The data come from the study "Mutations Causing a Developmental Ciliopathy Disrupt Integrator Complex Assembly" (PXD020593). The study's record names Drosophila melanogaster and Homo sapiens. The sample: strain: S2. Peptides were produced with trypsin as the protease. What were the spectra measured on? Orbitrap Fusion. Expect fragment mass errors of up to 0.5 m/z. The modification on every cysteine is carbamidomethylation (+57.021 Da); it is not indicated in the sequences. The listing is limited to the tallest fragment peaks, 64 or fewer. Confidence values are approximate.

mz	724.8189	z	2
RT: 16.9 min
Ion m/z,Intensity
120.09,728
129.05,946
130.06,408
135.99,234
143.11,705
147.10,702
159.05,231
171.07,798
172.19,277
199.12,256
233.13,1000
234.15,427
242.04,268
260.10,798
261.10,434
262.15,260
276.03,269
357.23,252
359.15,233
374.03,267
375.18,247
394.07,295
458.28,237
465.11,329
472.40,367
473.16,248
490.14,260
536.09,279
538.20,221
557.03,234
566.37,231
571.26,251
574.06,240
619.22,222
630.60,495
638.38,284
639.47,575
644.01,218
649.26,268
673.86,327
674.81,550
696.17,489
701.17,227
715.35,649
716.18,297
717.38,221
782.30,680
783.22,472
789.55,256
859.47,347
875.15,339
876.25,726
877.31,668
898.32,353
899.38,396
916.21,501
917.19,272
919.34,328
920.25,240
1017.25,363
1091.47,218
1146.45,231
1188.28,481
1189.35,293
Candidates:
  LFGNTGYCAACSK: confident, 99%
PTMs: only the fixed ones
Calculated monoisotopic mass: 1447.6224 Da
Mass error: +0.6 ppm
Backbone bonds with an ion: 10 of 12
From protein: Beadex, isoform D (Bx, M9PI02)
Protein's organism: Drosophila melanogaster
Fragment matches:
immonium F 120.09
y_1-H2O 129.05
immonium Y 135.99
y_1 147.10
a_2 233.13
y_3 394.07
y_4 465.11
y_5 536.09
y_10²⁺ 566.37
y_6 696.17
y_7 859.47
y_8 916.21
y_8+i 917.19
y_9 1017.25
y_11 1188.28
y_11+i 1189.35